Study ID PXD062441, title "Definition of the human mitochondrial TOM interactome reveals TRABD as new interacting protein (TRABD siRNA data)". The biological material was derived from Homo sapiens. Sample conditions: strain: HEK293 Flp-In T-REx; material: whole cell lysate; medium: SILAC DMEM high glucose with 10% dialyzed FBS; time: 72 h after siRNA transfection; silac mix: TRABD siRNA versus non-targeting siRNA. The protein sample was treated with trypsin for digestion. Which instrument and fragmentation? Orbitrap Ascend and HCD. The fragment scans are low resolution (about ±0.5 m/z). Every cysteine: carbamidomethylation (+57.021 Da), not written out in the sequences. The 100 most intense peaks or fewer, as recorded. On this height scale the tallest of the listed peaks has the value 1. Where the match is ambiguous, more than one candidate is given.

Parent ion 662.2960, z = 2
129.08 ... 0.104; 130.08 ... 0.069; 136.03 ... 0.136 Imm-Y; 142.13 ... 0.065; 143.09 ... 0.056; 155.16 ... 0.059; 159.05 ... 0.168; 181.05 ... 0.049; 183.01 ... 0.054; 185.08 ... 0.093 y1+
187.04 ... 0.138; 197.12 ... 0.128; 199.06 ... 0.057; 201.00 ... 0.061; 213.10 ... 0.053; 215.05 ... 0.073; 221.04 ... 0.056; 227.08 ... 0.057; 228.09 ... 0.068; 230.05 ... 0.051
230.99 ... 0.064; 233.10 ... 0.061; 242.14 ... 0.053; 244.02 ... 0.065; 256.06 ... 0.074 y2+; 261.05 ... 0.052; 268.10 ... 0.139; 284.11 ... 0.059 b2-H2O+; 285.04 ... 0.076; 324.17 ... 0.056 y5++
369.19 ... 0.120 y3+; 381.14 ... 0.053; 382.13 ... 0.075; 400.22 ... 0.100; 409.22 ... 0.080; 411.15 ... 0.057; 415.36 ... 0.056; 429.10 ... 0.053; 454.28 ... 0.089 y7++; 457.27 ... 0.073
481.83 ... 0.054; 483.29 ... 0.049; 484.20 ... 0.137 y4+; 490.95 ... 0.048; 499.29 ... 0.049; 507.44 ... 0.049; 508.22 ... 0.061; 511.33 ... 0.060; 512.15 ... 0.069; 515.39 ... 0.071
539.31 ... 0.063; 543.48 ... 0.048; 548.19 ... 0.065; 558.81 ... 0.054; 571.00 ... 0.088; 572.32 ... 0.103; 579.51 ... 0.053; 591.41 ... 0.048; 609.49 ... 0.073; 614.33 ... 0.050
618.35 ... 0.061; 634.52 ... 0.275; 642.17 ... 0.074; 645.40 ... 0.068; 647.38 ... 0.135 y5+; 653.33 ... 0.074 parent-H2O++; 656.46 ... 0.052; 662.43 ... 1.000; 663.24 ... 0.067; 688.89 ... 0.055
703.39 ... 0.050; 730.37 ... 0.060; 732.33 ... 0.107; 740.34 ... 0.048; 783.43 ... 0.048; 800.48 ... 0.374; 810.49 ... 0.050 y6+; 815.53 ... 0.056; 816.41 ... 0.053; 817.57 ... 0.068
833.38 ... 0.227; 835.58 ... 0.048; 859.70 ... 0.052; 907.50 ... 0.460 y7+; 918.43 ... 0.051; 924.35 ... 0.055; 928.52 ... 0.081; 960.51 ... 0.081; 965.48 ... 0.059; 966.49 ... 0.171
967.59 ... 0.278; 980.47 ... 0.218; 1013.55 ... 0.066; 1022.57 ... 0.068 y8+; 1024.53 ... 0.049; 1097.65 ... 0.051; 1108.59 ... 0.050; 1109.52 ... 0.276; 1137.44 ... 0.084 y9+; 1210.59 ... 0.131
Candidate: WDDPYYDIAR[Label:13C(6)15N(4)]
Posterior probability: 0.99
Modifications: a heavy SILAC label on R10; Chemical formula: C55[13C]6H80N10[15N]4O19; Calculated monoisotopic mass: 1322.5807 Da; Backbone bonds with an ion: 9 of 9; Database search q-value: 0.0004; Protein match: Rho GTPase-activating protein 1 (ARHGAP1, Q07960)